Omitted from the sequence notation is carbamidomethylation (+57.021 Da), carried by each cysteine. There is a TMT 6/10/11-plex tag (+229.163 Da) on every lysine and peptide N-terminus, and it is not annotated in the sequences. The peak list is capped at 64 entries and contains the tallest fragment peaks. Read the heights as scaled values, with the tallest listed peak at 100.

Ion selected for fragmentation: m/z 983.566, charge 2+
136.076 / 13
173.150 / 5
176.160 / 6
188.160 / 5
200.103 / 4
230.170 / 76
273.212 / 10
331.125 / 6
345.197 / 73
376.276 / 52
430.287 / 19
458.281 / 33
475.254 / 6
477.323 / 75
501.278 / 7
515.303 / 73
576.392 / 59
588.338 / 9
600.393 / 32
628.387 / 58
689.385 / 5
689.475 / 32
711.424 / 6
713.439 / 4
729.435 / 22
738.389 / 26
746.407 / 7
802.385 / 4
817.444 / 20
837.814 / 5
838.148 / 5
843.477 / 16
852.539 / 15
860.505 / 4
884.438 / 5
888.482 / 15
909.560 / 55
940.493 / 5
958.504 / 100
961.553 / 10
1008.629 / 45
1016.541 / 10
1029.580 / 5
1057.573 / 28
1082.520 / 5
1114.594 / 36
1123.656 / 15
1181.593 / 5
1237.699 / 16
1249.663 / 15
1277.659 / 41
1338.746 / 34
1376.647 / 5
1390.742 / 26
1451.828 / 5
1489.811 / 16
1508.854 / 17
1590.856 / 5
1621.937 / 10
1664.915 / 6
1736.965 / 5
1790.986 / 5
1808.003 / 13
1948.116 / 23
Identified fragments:
Y immonium 136.076
cleaved tag 230.170
int(TND) 331.125
b1 345.197
y1 376.276
a2 430.287
b2 458.281
y2 477.323
b3 515.303
y3 576.392
a4 600.393
b4 628.387
y4 689.475
b5-18 711.424
b5 729.435
b6 843.477
y5 852.539
y6 909.560
b7-18 940.493
b7 958.504
y7 1008.629
a8 1029.580
b8 1057.573
b9 1114.594
y8 1123.656
y9 1237.699
a10 1249.663
b10 1277.659
y10 1338.746
b11 1390.742
y11 1451.828
b12 1489.811
y12 1508.854
b13 1590.856
y13 1621.937
Match: DLGITNDVGYIVTK (prob. 99%)
Modifications: only the fixed ones | Elemental formula: C83[13C]8H150N18[15N]2O27 | Explained intensity: 83% | Bond coverage: 13 of 13 | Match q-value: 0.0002 | Neutral mass: 1965.117 Da

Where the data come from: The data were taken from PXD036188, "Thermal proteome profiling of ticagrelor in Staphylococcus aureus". Sampled organism(s): Staphylococcus aureus. Recorded for this sample: tmt mix: ticagrelor doses and temperatures (2D thermal proteome profiling). For digestion, trypsin was used. Which instrument? Q Exactive.